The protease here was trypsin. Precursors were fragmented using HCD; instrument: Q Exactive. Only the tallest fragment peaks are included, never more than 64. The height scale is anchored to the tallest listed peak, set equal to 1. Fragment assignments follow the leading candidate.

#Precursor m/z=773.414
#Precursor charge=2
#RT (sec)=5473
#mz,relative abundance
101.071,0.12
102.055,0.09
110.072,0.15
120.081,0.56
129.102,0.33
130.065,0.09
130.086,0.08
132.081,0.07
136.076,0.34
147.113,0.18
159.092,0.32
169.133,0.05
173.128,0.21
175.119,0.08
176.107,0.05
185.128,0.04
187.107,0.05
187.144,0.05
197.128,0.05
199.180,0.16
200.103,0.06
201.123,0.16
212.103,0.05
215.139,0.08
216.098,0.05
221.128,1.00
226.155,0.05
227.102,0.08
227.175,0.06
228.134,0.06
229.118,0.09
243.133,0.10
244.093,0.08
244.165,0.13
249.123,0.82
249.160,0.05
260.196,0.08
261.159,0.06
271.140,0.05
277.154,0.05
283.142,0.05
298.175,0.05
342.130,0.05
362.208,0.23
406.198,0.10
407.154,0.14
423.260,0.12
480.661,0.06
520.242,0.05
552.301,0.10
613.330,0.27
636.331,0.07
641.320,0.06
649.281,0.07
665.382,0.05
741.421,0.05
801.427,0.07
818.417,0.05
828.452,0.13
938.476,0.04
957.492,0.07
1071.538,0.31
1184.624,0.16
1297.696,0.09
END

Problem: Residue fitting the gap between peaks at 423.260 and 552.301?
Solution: The gap amounts to 129.041; the matching residue is glutamate (E) at residue mass 129.043.

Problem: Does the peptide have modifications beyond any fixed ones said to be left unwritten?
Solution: No modification to report.

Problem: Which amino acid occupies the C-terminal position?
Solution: The residue is lysine (K).

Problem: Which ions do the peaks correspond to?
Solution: 102.055 imm E | 120.081 imm F | 129.102 y1-H2O | 130.086 y1-NH3 | 136.076 imm Y | 147.113 y1 | 199.180 internal-LI-CO | 215.139 internal-LE-CO | 216.098 internal-NE-CO | 221.128 a2 | 227.175 internal-LI | 228.134 internal-IN | 243.133 internal-LE | 244.093 internal-NE | 249.123 b2 | 249.160 internal-YL-CO | 260.196 y2 | 261.159 internal-FL | 277.154 internal-YL | 362.208 b3 | 406.198 internal-EYL | 407.154 internal-NEY | 423.260 y3 | 520.242 internal-INEY | 552.301 y4 | 665.382 y5 | 828.452 y6 | 957.492 y7 | 1071.538 y8 | 1184.624 y9 | 1297.696 y10

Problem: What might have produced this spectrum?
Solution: TFLINEYLEYLK (prob. 0.99)

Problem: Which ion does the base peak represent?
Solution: You are looking at a2 at m/z 221.128, which corresponds to the first 2 residues (TF), charge 1+, minus CO.